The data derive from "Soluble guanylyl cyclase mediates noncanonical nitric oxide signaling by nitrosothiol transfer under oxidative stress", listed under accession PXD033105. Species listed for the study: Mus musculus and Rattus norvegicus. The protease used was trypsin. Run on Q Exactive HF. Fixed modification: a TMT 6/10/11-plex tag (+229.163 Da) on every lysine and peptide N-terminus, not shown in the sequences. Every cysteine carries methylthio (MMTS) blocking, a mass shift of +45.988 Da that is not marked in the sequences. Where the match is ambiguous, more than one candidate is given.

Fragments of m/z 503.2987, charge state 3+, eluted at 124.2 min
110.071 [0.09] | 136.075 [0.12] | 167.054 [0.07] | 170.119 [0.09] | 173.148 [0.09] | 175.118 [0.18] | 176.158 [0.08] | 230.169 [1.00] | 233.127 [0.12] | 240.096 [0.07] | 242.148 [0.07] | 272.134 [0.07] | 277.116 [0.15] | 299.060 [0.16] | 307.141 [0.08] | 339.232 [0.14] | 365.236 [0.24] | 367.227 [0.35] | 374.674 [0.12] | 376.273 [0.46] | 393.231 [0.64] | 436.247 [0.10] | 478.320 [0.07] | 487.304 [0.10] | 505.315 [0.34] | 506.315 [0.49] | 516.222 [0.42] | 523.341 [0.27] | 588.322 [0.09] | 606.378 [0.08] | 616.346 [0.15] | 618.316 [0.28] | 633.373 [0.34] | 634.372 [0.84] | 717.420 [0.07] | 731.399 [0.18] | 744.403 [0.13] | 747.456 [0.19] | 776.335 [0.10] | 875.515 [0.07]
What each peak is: 376.273 y1+ | 505.315 y2+ | 633.373 y3+ | 393.231 b1+ | 506.315 b2+ | 634.372 b3+ | 747.456 b4+ | 875.515 b5+ | 487.304 y2-H2O+ | 616.346 y3-NH3+ | 744.403 y4-NH3+ | 365.236 a1+ | 478.320 a2+ | 606.378 a3+ | 242.148 int(LQ) | 136.075 imm Y | 230.169 tag ion
Putative peptide: YLQLQQEK - 0.99
Matched intensity: 61%
Cleavages seen: 7 of 7
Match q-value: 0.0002
Residues whose order the peaks leave open: none